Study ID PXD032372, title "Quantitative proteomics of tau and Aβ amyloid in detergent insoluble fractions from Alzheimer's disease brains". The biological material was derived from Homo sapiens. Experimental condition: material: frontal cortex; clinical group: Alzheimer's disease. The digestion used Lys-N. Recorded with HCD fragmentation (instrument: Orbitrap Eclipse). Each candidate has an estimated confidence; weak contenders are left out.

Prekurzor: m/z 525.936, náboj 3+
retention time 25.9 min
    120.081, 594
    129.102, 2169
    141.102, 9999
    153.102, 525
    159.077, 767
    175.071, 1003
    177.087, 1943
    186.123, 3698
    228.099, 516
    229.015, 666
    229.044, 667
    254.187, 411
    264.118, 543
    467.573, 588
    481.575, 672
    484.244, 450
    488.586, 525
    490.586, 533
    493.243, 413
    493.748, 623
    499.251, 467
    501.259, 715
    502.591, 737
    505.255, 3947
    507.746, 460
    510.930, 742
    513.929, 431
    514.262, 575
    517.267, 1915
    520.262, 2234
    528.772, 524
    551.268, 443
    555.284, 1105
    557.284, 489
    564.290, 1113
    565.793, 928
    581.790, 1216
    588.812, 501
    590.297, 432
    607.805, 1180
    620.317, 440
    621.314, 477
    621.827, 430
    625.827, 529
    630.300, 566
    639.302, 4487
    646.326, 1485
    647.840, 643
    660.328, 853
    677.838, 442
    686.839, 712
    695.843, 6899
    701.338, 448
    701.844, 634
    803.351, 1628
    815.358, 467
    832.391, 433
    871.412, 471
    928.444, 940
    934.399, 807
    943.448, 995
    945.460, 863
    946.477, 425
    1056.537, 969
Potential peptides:
* K[+57.0215]LDELRDEGKASSA | 55%
* [+57.0215]-KLDELRDEGKASSA | 35%
Organism: Homo sapiens
Neutral mass: 1574.786 Da
Explained peaks, assuming the first:
177.087 y2
264.118 y3
520.262 y6
517.267 y10^2
581.790 y11^2
639.302 y12^2
695.843 y13^2
1056.537 b8
528.772 b8^2
557.284 b9^2
159.077 y2-H2O
630.300 y12-H2O^2
686.839 y13-H2O^2
141.102 b2-H2O^2
647.840 b11-H2O^2
175.071 int(SS)
186.123 int(GK)
514.262 int(DELR)